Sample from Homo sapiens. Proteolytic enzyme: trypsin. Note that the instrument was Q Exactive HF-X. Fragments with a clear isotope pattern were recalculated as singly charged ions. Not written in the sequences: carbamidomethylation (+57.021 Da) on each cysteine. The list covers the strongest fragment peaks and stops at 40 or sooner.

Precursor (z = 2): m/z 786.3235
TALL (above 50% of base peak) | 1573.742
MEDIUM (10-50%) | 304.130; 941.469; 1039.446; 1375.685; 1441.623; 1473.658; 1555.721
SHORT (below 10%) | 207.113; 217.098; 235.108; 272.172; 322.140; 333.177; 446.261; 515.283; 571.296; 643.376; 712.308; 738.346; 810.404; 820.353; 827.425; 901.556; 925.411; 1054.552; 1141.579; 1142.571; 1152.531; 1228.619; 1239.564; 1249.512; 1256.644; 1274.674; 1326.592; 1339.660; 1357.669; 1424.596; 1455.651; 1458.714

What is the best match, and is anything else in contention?
FSSINS(+79.97)DKS(+79.97)LGEK (0.99)

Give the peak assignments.
  207.113 a2
  217.098 b2-H2O
  235.108 b2
  304.130 b3-H2O
  322.140 b3
  333.177 y3
  446.261 y4
  515.283 y5-H3PO4
  643.376 y6-H3PO4
  925.411 y8-H3PO4
  1039.446 y9-H3PO4
  1152.531 y10-H3PO4
  1239.564 y11-H3PO4
  1326.592 y12-H3PO4

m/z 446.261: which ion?
Peak m/z 446.261 -> y4: the last 4 residues (LGEK), charge 1+.